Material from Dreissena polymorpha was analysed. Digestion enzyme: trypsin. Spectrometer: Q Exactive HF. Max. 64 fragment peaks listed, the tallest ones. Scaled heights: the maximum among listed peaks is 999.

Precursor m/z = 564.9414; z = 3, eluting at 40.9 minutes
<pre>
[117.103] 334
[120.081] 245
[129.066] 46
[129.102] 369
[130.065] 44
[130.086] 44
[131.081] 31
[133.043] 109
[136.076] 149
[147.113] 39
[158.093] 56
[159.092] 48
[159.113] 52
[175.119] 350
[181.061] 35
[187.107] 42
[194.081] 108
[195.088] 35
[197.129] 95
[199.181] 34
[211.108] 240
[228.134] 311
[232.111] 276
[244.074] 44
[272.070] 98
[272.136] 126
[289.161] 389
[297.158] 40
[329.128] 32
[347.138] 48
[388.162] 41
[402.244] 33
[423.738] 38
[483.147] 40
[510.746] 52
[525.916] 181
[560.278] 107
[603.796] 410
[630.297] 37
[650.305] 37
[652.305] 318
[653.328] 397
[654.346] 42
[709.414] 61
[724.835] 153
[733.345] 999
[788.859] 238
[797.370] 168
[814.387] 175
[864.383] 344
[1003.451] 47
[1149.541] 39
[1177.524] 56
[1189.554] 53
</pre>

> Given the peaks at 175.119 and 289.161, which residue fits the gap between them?
Delta = 114.042; match: asparagine (N) (residue mass 114.043).

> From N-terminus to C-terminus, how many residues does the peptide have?
Residue count: 14.

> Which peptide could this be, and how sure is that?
{"VQC[+57.0215]VSVRPDSFENR": 0.99}

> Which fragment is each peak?
y(1) 175.119
y(2) 289.161
y(5) 652.305
y(7) 864.383
y(8)++ 510.746
y(9)++ 560.278
y(10)++ 603.796
y(11)++ 653.328
y(12)++ 733.345
y(13)++ 797.370
b(2) 228.134
b(3) 388.162
y(1)-NH3 158.093
y(2)-NH3 272.136
y(8)-NH3 1003.451
y(10)-NH3 1189.554
y(12)-NH3++ 724.835
y(13)-NH3++ 788.859
b(2)-NH3 211.108
int(VS-CO) 159.113
int(VS) 187.107
int(C[+57.0215]VS-H2O) 329.128
int(C[+57.0215]VS) 347.138
imm. F 120.081
imm. C(cam) 133.043

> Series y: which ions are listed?
y1, y2, y5, y7, y8, y9, y10, y11, y12 and y13.

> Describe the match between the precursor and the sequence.
The theoretical value, m/z 564.9423, yields a relative error of -1.5 ppm.